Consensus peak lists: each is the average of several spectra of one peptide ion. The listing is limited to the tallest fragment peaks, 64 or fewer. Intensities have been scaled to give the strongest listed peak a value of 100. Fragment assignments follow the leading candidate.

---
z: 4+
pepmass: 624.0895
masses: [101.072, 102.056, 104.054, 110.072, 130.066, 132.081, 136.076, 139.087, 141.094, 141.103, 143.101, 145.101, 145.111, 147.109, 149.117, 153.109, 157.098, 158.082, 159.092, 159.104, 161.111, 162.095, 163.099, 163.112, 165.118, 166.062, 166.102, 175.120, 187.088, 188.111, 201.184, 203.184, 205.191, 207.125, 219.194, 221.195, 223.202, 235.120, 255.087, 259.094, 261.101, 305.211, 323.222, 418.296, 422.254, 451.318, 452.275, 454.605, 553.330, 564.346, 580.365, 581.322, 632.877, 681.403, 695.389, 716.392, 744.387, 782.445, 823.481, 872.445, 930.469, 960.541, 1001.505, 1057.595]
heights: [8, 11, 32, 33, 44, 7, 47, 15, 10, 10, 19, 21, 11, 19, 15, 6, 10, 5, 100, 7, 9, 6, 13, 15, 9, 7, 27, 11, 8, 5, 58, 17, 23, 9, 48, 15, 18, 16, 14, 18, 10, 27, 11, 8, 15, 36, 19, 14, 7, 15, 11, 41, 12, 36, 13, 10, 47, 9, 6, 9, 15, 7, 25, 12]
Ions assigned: [(451.318, "y1"), (580.365, "y2"), (695.389, "y3"), (564.346, "y4 2+"), (632.877, "y5 2+"), (422.254, "y5 3+"), (681.403, "y6 2+"), (454.605, "y6 3+"), (782.445, "y8 2+"), (452.275, "b1"), (581.322, "b2"), (744.387, "b3"), (930.469, "b4"), (1001.505, "b5"), (553.330, "a2"), (716.392, "a3"), (207.125, "int(PH-CO)"), (235.120, "int(PH)"), (102.056, "immonium E"), (104.054, "immonium M"), (110.072, "immonium H"), (136.076, "immonium Y"), (159.092, "immonium W"), (305.211, "tag ion")]
Likeliest peptide: (+304.21)-FEYWAMPHK(+304.21)DEK(+304.21)
Probability: 99%
Runners-up: nothing close
Theoretical neutral mass: 2492.3290 Da
Matched intensity: 50%

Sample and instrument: The biological material was derived from Escherichia coli. Fragmentation mode: HCD.